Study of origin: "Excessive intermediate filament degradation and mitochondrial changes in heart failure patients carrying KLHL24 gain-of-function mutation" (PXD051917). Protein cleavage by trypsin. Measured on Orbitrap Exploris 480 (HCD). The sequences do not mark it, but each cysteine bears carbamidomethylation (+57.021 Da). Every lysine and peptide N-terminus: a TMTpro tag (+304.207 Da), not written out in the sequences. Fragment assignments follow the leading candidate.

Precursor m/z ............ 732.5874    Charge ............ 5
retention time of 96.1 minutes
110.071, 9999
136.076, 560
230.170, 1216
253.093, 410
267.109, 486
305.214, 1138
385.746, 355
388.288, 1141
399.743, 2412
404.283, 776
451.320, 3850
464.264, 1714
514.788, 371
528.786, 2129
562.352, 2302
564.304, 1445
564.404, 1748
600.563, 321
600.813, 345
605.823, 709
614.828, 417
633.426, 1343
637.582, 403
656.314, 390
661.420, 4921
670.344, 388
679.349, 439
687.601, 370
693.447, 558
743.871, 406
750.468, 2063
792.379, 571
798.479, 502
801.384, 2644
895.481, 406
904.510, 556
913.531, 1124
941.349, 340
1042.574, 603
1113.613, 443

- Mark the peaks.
  451.32 y1 +K, 564.40 y2 +I, 693.45 y3 +E, 750.47 y4 +G, 913.53 y5 +Y, 1042.57 y6 +E, 1113.61 y7 +A, 904.51 y10^2+ +DKF, 404.28 b1 +V, 562.35 b3 +TG, 661.42 b4 +V, 798.48 b5 +H, 399.74 b5^2+, 464.26 b6^2+ +E, 528.79 b7^2+ +E, 564.30 b8^2+ +A, 614.83 b9^2+ +T, 679.35 b10^2+ +E, 743.87 b11^2+ +E, 801.38 b12^2+ +D, 656.31 b15^3+ +IHD, 605.82 b9-H2O^2+, 670.34 b10-H2O^2+, 792.38 b12-H2O^2+, 633.43 a4, 253.09 internal HD, 267.11 internal HE, 110.07 Imm-H, 136.08 Imm-Y, 305.21 whole tag

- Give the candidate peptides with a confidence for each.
  VTGVHEEATEEDIHDKFAEYGEIK 0.99

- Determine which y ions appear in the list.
  y1, y2, y3, y4, y5, y6, y7 and y10.

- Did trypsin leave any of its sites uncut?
  Yes; the enzyme missed 1, after K16.